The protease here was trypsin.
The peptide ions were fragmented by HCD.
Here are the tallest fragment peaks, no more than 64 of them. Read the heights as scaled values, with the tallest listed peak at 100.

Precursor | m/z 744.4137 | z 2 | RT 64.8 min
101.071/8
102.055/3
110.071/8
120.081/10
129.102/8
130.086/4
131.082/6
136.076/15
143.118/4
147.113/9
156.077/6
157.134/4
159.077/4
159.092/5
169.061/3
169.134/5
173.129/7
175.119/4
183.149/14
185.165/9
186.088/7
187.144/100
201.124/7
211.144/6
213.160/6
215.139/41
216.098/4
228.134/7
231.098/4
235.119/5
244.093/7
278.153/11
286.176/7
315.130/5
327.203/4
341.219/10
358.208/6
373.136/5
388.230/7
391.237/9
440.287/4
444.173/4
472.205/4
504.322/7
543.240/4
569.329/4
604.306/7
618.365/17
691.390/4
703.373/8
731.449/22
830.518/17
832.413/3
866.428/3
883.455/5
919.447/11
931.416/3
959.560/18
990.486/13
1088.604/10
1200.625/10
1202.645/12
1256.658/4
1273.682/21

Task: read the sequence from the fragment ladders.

The precursor ion at m/z 744.4137 carries charge 2+, so its neutral mass is 1486.813 Da.

y series, reading in from the C-terminus, initial value water plus a proton (19.018):
y1 147.113: +128.095 = K
y2 278.153: +131.040 = M
y3 391.237: +113.084 = L/I
y4 504.322: +113.085 = L/I
y5 618.365: +114.043 = N
y6 731.449: +113.084 = L/I
y7 830.518: +99.069 = V
y8 959.560: +129.042 = E
y9 1088.604: +129.044 = E
y10 1202.645: +114.041 = N
y11 1273.682: +71.037 = A
Delta (MH+ - last y): 214.14 = a gap consistent with L/I + T

b fragments, read from the N-terminus, starting with one proton (1.007):
b2 215.139: +214.132 = a gap consistent with L/I + T
b3 286.176: +71.037 = A

Partial sequence: [214.132 Da]ANEEVLNLLMK. Leu and Ile weigh the same, so both are written L.

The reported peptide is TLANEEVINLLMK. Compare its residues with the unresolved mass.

TL accounts for the 214.132 gap (calc. 214.132).
The whole peptide comes to 1486.807 Da, against 1486.813 measured.

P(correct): 99%
Explained peaks: 147.113 y1, 278.153 y2, 391.237 y3, 504.322 y4, 618.365 y5, 731.449 y6, 830.518 y7, 959.560 y8, 1088.604 y9, 1202.645 y10, 1273.682 y11, 215.139 b2, 286.176 b3, 129.102 y1-H2O, 130.086 y1-NH3, 1256.658 y11-NH3, 187.144 a2, 185.165 internal VI-CO, 186.088 internal AN, 213.160 internal VI, 216.098 internal NE-CO, 228.134 internal IN, 244.093 internal NE, 315.130 internal ANE, 327.203 internal VIN, 341.219 internal INL, 373.136 internal NEE, 440.287 internal VINL, 444.173 internal ANEE, 472.205 internal NEEV, 102.055 E immonium